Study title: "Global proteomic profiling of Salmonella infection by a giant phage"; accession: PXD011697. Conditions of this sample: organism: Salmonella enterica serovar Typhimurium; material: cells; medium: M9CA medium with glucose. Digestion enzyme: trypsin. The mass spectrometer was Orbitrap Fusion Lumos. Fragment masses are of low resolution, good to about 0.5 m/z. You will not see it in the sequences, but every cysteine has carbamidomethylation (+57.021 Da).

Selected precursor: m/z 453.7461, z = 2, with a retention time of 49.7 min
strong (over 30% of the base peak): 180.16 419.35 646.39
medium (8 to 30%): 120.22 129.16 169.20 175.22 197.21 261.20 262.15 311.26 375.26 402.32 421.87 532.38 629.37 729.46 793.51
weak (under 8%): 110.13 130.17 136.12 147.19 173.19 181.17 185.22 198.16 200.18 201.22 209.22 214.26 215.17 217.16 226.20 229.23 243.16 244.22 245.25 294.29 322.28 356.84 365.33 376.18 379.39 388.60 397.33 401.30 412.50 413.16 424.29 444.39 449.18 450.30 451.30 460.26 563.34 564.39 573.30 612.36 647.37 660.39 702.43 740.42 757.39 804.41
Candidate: LM[+15.9949]NLPFR
Estimated confidence: 0.99
Other contenders: -
Modifications: oxidation on M2; Monoisotopic mass: 905.4793 Da; Mass error: -1.8 ppm; Explained intensity: 49%; Observed mass: 905.478 Da; Order not shown by the fragments: none
Fragment annotation:
120.22: Imm-F
175.22: y1
243.16: b2-H2O
261.20: b2
322.28: y2
375.26: b3
376.18: b3 isotope
401.30: y3-H2O
402.32: y3-NH3
419.35: y3
532.38: y4
629.37: y5-NH3
646.39: y5
647.37: y5 isotope
793.51: y6